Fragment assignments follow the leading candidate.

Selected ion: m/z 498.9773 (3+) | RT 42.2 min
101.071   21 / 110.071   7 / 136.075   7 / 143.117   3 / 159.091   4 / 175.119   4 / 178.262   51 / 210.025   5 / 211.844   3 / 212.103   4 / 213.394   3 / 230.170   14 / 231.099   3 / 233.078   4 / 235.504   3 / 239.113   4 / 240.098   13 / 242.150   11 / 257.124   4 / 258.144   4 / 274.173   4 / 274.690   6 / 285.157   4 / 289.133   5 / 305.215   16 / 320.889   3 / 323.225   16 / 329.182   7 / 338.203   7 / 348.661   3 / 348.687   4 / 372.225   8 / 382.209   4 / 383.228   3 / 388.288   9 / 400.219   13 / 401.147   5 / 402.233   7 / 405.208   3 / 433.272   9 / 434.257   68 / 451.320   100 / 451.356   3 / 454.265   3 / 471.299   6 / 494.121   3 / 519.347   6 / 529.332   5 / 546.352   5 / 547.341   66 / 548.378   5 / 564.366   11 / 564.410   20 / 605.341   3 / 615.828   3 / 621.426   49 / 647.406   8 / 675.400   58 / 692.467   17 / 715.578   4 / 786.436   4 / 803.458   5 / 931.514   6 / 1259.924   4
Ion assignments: 451.320 (y1), 621.426 (y3), 692.467 (y4), 434.257 (b1), 547.341 (b2), 675.400 (b3), 803.458 (b4), 931.514 (b6), 529.332 (b2-H2O), 786.436 (b4-NH3), 519.347 (a2), 647.406 (a3), 242.150 (int. LQ), 257.124 (int. QQ), 101.071 (imm(Q)), 305.215 (cleaved tag)
Best candidate: (tmtpro)-ELQQAGLK(tmtpro) [99%]
PTMs: a TMTpro tag on the N-terminus and a TMTpro tag on K8
Formula: C54[13C]14H117N13[15N]4O19
Monoisotopic mass: 1493.9063 Da
Intensity explained: 58%
Bond coverage: 7 of 7
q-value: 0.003
Source protein: Nuclear mitotic apparatus protein 1 (Numa1, E9Q7G0)
Protein positions: 1640-1647
Taxon: Mus musculus
Observed mass: 1493.910 Da
Residues whose order the peaks leave open: none

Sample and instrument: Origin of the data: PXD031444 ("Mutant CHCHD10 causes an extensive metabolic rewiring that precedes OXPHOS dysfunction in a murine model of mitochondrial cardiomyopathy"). The material is from Mus musculus. Sample conditions: material: heart. Digested with trypsin. The peptide ions were fragmented by HCD; the mass spectrometer was Orbitrap Fusion Lumos.